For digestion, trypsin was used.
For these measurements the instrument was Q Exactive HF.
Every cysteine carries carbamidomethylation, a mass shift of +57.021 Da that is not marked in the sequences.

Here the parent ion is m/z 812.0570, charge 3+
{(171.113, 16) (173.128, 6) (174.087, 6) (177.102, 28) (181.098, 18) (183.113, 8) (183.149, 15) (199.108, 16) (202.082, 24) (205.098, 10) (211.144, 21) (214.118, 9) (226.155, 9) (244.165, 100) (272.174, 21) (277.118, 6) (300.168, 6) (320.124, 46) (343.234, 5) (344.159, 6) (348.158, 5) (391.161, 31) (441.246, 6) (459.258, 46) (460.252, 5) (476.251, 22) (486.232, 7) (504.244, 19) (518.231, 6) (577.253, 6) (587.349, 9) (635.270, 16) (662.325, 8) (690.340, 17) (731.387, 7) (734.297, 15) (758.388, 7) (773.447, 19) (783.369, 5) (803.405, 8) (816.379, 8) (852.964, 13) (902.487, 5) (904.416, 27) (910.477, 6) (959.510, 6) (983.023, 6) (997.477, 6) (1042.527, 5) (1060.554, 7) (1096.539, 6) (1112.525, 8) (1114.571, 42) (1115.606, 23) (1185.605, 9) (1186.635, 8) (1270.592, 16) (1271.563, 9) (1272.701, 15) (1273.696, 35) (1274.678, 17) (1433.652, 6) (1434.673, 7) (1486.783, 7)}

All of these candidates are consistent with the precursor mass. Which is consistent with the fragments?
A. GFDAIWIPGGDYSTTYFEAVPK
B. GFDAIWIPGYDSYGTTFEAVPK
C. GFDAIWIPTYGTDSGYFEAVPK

C (GFDAIWIPTYGTDSGYFEAVPK). Count of matched b and y ions: 8 for A, 8 for B and 11 for C.

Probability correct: 99%
Fragment assignments: 177.102 (a2), 205.098 (b2), 226.155 (y2-H2O), 244.165 (y2), 320.124 (b3), 343.234 (y3), 348.158 (internal FEA), 391.161 (b4), 476.251 (a5), 486.232 (b5-H2O), 504.244 (b5), 635.270 (internal PTYGTD), 803.405 (b7), 816.379 (y15++), 1112.525 (y10), 1270.592 (y12), 1433.652 (y13)